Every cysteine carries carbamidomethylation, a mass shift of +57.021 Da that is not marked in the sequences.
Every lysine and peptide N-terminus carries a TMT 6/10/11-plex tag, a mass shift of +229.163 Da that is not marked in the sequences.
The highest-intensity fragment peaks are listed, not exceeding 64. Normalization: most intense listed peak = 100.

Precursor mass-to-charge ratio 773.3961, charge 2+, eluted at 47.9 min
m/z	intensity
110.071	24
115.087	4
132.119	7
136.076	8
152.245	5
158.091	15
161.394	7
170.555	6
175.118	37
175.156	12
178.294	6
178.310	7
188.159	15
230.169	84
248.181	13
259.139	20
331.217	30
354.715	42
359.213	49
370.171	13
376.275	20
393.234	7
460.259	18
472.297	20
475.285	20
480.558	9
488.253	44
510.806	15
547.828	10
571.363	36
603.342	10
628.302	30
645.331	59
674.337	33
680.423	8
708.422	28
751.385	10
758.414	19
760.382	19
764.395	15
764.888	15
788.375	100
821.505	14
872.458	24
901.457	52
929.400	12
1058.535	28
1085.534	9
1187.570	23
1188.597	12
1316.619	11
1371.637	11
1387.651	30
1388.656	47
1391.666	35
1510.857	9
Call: EEWNIPSGQTR
ID confidence: almost certain
Other candidates: -
Mods: only the fixed ones; Molecular formula: C64[13C]4H105N18[15N]O22; Calculated mass: 1544.7786 Da; Mass error: -0.6 ppm; Intensity explained: 58%; Bonds covered: 7 of 10; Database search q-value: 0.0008; Protein match: ATPase family, AAA domain containing 2B (Atad2b, E9Q166); Location: 112-122; Taxon: Mus musculus; Order not fixed by the main ion series: P6-S7, G8-T10
What each peak is: 175.12 [y1]; 645.33 [y6]; 758.41 [y7]; 872.46 [y8]; 1058.54 [y9]; 1187.57 [y10]; 359.21 [b1]; 488.25 [b2]; 674.34 [b3]; 788.38 [b4]; 901.46 [b5]; 1085.53 [b7]; 158.09 [y1-NH3]; 259.14 [y2-NH3]; 628.30 [y6-NH3]; 331.22 [a1]; 460.26 [a2]; 760.38 [a4]; 764.40 [prec-H2O++]; 764.89 [prec-NH3++]; 370.17 [int PSGQ]; 230.17 [intact tag]

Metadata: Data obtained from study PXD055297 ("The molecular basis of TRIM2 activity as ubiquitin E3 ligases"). Species listed for the study: Homo sapiens and Mus musculus. Sample details: method: TMT isobaric labelling, high pH reversed-phase fractionation, nanoLC-MS/MS DDA; fraction: fraction 7. For digestion, trypsin was used. The data were collected using HCD fragmentation.